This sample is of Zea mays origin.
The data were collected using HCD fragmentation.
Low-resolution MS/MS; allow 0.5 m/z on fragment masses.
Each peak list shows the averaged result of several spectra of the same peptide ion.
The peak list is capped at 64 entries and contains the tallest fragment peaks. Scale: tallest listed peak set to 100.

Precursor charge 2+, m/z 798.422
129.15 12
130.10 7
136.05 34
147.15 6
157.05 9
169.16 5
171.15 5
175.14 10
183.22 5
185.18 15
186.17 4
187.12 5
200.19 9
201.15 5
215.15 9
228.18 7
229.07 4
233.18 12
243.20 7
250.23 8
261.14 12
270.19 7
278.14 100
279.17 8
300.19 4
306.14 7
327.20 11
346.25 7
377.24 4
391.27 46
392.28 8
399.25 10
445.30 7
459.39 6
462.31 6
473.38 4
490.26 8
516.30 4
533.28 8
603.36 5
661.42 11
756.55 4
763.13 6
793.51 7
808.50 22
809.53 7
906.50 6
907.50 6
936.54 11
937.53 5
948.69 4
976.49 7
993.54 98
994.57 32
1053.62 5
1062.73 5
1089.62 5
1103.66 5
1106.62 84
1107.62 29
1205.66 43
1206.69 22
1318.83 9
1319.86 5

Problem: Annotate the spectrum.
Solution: y1 (175.14); y2 (306.14); y4 (533.28); y5 (661.42); y6 (808.50); y7 (936.54); y8 (993.54); y9 (1106.62); y10 (1205.66); y11 (1318.83); b2 (278.14); b3 (391.27); b4 (490.26); b5 (603.36); y4-NH3 (516.30); y8-NH3 (976.49); y9-NH3 (1089.62); b2-NH3 (261.14); b4-NH3 (473.38); a2 (250.23); a4 (462.31); b3 isotope (392.28); y6 isotope (809.53); y7 isotope (937.53); y8 isotope (994.57); y9 isotope (1107.62); y10 isotope (1206.69); y11 isotope (1319.86)

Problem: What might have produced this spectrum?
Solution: YNIVLGQFQNIMR [99%]

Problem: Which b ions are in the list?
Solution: b2, b3, b4 and b5.

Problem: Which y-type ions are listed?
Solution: y1, y2, y4, y5, y6, y7, y8, y9, y10 and y11.

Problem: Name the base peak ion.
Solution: For m/z 278.14, the assignment is b2: the first 2 residues (YN), charge 1+.